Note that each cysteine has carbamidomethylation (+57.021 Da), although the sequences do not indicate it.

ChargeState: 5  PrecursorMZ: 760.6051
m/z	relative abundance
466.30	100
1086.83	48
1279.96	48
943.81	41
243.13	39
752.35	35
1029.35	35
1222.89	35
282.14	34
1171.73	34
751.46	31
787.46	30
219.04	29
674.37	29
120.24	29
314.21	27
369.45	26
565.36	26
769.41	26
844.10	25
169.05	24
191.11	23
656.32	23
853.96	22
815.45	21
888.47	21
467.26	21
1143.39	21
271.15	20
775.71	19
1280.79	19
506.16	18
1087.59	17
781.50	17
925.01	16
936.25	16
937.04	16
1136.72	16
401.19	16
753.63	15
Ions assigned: 191.11: a(2) | 219.04: b(2) | 466.30: y(4) | 467.26: y(4) isotope | 506.16: b(5) | 565.36: y(5) | 656.32: b(7)-18 | 674.37: b(7) | 751.46: y(7) | 769.41: b(8)-18 | 775.71: y(13)^2+ or y(21)-18^3+ | 781.50: y(21)^3+ | 787.46: b(8) | 815.45: y(22)^3+ | 844.10: y(14)^2+ | 888.47: y(8) | 936.25: y(16)^2+ | 943.81: y(27)^3+ | 1029.35: y(18)^2+ | 1086.83: y(19)^2+ | 1136.72: y(10) | 1143.39: y(20)^2+ | 1171.73: y(21)^2+ | 1279.96: y(23)^2+
ID: FASSLPALLAGGGVDTGIDSVALHHYLTFHSVVPPPR [0.99]
Elemental formula: C175H268N46O49
Calculated mass: 3797.9893 Da
Intensity explained: 65%
From protein: asparagine synthase (glutamine-hydrolyzing) (MSMEI_2532, I7FBU9)
Precursor neutral mass: 3797.989 Da

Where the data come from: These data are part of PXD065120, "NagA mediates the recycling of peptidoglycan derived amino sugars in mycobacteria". The sample was prepared from Mycolicibacterium smegmatis. Sample conditions: material: whole cells; medium: Middlebrook 7H9; time: mid-exponential phase (OD600 0.8); genotype: nagA deletion mutant. Digest: trypsin. Mass spectrometer used: Orbitrap Fusion. Fragments were measured at unit resolution, so match them within 0.5 m/z.